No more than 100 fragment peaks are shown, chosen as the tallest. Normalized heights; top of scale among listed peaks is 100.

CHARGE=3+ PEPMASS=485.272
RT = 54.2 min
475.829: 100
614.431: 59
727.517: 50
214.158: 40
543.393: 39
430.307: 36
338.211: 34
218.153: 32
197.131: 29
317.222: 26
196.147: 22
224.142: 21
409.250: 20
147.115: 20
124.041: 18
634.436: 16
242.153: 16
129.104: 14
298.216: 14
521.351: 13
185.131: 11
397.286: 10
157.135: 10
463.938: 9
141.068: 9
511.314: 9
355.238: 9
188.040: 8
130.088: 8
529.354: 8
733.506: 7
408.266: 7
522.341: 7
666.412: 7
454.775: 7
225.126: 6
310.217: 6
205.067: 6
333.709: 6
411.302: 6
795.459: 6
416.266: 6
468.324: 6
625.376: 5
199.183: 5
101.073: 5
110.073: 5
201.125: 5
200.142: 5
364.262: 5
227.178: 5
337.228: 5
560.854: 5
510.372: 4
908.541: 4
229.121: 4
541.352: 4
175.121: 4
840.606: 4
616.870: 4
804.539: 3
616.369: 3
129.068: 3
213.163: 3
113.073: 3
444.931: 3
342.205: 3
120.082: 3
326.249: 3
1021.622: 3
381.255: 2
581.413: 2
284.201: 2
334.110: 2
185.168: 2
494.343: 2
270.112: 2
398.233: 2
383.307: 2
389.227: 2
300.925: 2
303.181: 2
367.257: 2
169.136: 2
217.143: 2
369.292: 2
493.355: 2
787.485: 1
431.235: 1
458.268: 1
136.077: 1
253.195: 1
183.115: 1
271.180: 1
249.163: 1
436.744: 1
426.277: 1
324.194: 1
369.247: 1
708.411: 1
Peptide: GM[Oxidation]EVLLEHLLQR
Match probability: 0.90
Also possible: none
Formula: C63H108N18O19S
Theoretical neutral mass: 1452.7759 Da
Intensity explained: 13%
Bonds covered: 10 of 11
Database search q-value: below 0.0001
Residues the ladder does not order: G1-M2
What each peak is: p-CH4SO^3 463.938, b2-CH4SO 141.068, y8^2 511.314, y4 529.354, y5 666.412, y7^2 454.775, b2 205.067, y5^2 333.709, y6 795.459, y3 416.266, y10^2 625.376, Q immonium 101.073, H immonium 110.073, y9^2 560.854, y7 908.541, y1 175.121, y10-H2O^2+i 616.870, y10-H2O^2 616.369, y8 1021.622, b3 334.110, b3-CH4SO 270.112, y6^2 398.233, y6-H2O^2 389.227, y2 303.181
Probably co-isolated: QLLAIIVAK (2+, m/z 484.84): y1 147.115, y2 218.153, b2 242.153, y3 317.222, b3 355.238, b4 426.277, y4 430.307, y5 543.393, y6 614.431, y7 727.517, y8 840.606

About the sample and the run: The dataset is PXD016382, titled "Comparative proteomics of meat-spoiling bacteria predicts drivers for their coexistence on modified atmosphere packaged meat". Sample details: material: bacterial cells; medium: meat simulation medium; time: exponential growth phase. Digestion: trypsin. Fragmentation by HCD; spectra measured on Q Exactive HF-X.